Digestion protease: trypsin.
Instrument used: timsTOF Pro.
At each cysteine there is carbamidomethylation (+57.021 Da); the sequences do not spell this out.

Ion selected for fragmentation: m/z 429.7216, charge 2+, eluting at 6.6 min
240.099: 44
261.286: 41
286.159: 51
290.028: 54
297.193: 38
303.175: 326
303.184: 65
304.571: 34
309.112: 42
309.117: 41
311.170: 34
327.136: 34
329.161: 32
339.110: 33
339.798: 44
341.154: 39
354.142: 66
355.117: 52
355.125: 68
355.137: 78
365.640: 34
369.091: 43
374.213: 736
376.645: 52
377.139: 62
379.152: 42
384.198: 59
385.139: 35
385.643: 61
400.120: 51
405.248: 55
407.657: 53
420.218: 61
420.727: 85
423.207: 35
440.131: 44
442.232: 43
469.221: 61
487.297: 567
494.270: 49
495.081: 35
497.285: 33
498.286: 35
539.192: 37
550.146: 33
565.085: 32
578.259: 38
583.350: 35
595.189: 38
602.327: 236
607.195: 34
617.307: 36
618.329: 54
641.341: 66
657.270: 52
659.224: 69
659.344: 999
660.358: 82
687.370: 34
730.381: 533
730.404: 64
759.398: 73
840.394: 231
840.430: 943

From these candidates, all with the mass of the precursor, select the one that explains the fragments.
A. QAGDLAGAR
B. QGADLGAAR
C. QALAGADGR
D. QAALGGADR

A, namely QAGDLAGAR. Matches (b and y ions) = 6 for A, 4 for B, 2 for C and 2 for D.

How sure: very high
Identified fragments: 240.099 -> b3-NH3; 303.175 -> y3; 354.142 -> b4-H2O; 355.125 -> b4-NH3; 374.213 -> y4; 487.297 -> y5; 602.327 -> y6; 659.344 -> y7; 730.381 -> y8